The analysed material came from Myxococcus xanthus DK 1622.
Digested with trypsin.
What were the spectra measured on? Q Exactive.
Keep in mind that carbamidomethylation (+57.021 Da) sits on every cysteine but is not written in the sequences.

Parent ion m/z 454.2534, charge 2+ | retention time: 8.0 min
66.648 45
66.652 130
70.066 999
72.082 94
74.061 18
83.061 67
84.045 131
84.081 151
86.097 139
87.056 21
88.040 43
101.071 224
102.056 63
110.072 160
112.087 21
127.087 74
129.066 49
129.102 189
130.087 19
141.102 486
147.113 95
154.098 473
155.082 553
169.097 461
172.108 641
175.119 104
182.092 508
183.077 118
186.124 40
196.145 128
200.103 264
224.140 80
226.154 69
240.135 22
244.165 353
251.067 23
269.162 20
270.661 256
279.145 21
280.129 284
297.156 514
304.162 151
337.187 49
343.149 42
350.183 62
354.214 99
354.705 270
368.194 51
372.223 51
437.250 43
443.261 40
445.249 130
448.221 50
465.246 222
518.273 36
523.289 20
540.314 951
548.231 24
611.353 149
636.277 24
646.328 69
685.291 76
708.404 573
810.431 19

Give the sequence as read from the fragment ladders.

Neutral precursor mass: 906.492 Da, from m/z 454.2534 at charge 2+.

y series, reading in from the C-terminus, initial value water plus a proton (19.018):
y1 147.113: +128.095 = K
y2 244.165: +97.052 = P
y3 372.223: +128.058 = Q
y4 443.261: +71.038 = A
y5 540.314: +97.053 = P
y6 611.353: +71.039 = A
y7 708.404: +97.051 = P
Gap between the last y ion and the whole peptide (MH+): 199.10 = a gap that fits A + Q (order open)

The b series goes from the N-terminus, and its starting value is a proton (1.007):
b2 200.103: +199.096 = a gap that fits A + Q (order open)
b3 297.156: +97.053 = P
b4 368.194: +71.038 = A
b5 465.246: +97.052 = P

Sequence with mass gaps: (199.096 Da)PAPAQPK.

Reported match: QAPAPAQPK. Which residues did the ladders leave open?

QA accounts for the 199.096 gap (calc. 199.096).
Total: 906.492 Da calculated, 906.492 Da from the precursor.

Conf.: secure, 99%
Peak annotations: 70.07 (imm. P), 540.31 (y5), 172.11 (a2), 708.40 (y7), 297.16 (b3), 182.09 (b2-H2O), 141.10 (internal AP-CO), 169.10 (internal AP), 244.17 (y2), 280.13 (b3-NH3), 354.71 (y7(2+)), 200.10 (b2), 270.66 (y5(2+)), 101.07 (a1), 465.25 (b5), 129.10 (y1-H2O), 84.08 (imm. K-NH3), 611.35 (y6), 84.05 (imm. Q-NH3), 445.25 (precursor-H2O(2+)), 183.08 (b2-NH3), 354.21 (y3-H2O), 147.11 (y1), 646.33 (b7-H2O), 226.15 (y2-H2O), 350.18 (b4-H2O), 372.22 (y3), 368.19 (b4), 448.22 (b5-NH3), 337.19 (internal APAP), 437.25 (a5), 443.26 (y4), 518.27 (b6-H2O), 240.14 (internal APA), 279.15 (b3-H2O), 523.29 (y5-NH3), 269.16 (a3), 130.09 (y1-NH3)